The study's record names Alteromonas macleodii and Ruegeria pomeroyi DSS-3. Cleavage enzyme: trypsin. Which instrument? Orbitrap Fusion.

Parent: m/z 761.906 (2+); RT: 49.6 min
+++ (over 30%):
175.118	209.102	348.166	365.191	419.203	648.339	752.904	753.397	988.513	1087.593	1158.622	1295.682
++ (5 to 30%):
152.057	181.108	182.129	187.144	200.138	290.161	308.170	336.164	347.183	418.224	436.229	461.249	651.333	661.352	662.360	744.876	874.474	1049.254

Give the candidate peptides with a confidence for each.
QVHAVNNVSLSAQR [99%]

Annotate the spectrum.
y1 175.12, y4 461.25, y6 661.35, y8 874.47, y9 988.51, y10 1087.59, y11 1158.62, y12 1295.68, y12^2 648.34, b3 365.19, b4 436.23, b3-18 347.18, b3-17 348.17, b4-18 418.22, b4-17 419.20, a2 200.14, prec-18^2 752.90, prec-17^2 753.40, HA-28 internal 181.11, HA internal 209.10, VHA internal 308.17

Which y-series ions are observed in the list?
y1, y4, y6, y8, y9, y10, y11 and y12.

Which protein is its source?
Oligopeptide/dipeptide ABC transporter, ATP-binding protein (SPO3778, Q5LLY7, Ruegeria pomeroyi), residues 42 to 55.

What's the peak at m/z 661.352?
Assignment for m/z 661.352: y6, i.e. the last 6 residues (SLSAQR), charge 1+.